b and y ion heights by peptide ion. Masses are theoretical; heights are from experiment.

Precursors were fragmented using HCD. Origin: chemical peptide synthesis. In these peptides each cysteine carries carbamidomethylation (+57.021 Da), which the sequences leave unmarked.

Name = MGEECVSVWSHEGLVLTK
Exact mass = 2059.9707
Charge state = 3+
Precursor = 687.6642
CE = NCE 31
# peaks
147.113 <0.870> (y1); 189.069 <0.871> (b2); 248.160 <0.810> (y2); 318.112 <0.612> (b3); 361.245 <0.484> (y3)
447.154 <0.228> (b4); 448.764 <0.283> (y8^2); 460.313 <0.169> (y4); 492.280 <0.256> (y9^2); 585.319 <0.593> (y10^2)
630.419 <0.341> (y6); 634.854 <0.189> (y11^2); 678.370 <1.000> (y12^2); 727.904 <0.411> (y13^2); 759.461 <0.246> (y7)
807.919 <0.448> (y14^2); 872.440 <0.508> (y15^2); 896.520 <0.376> (y8); 936.962 <0.176> (y16^2); 965.472 <0.606> (y17^2)
983.552 <0.721> (y9); 1169.631 <0.795> (y10); 1268.700 <0.168> (y11); 1355.732 <0.505> (y12); 1454.800 <0.089> (y13)
$$$$

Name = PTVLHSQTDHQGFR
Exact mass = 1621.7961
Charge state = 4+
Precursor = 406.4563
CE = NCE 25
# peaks
175.119 <0.117> (y1); 199.108 <0.099> (b2); 254.137 <0.063> (y4^2); 274.663 <0.253> (b5^2); 298.176 <0.133> (b3)
318.179 <0.048> (b6^2); 322.187 <0.051> (y2); 322.667 <0.218> (y5^2); 359.169 <0.021> (y9^3); 372.853 <0.141> (b10^3)
379.209 <0.635> (y3); 382.208 <0.030> (b7^2); 404.855 <0.389> (y10^3); 411.260 <0.110> (b4); 415.539 <0.096> (b11^3)
430.704 <0.139> (y7^2); 432.732 <0.008> (b8^2); 434.546 <0.020> (b12^3); 442.550 <0.352> (y11^3); 475.573 <0.327> (y12^3)
490.246 <0.323> (b9^2); 494.733 <0.052> (y8^2); 507.267 <0.528> (y4); 509.255 <1.000> (y13^3); 538.249 <0.665> (y9^2)
548.319 <0.042> (b5); 558.775 <0.142> (b10^2); 606.779 <0.430> (y10^2); 635.351 <0.007> (b6); 644.326 <0.103> (y5)
663.321 <0.354> (y11^2); 712.855 <0.008> (y12^2); 759.353 <0.051> (y6); 763.379 <0.008> (y13^2); 860.401 <0.086> (y7)
979.484 <0.097> (b9); 988.460 <0.022> (y8); 1075.492 <0.055> (y9)
$$$$

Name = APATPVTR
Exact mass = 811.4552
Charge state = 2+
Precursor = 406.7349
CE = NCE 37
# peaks
169.097 <0.572> (b2); 175.119 <0.198> (y1); 236.648 <0.147> (y4^2); 240.134 <0.080> (b3); 276.167 <0.061> (y2)
287.171 <0.021> (y5^2); 341.182 <0.020> (b4); 371.216 <0.044> (y7^2); 375.235 <0.097> (y3); 438.235 <0.012> (b5)
472.288 <1.000> (y4); 573.336 <0.448> (y5); 644.373 <0.842> (y6); 741.425 <0.106> (y7)
$$$$

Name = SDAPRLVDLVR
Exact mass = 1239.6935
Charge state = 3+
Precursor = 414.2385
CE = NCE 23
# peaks
175.119 <0.021> (y1); 194.139 <0.005> (y3^2); 203.066 <0.249> (b2); 251.653 <0.005> (y4^2); 264.132 <0.003> (b5^2)
274.103 <0.047> (b3); 274.187 <0.022> (y2); 301.187 <0.003> (y5^2); 320.674 <0.011> (b6^2); 370.208 <0.010> (b7^2)
387.271 <0.057> (y3); 427.722 <0.003> (b8^2); 435.780 <0.020> (y7^2); 484.306 <0.633> (y8^2); 502.298 <0.132> (y4)
519.825 <1.000> (y9^2); 527.257 <0.007> (b5); 577.338 <0.312> (y10^2); 601.367 <0.010> (y5); 640.341 <0.023> (b6)
714.451 <0.004> (y6); 739.410 <0.003> (b7); 854.437 <0.004> (b8)
$$$$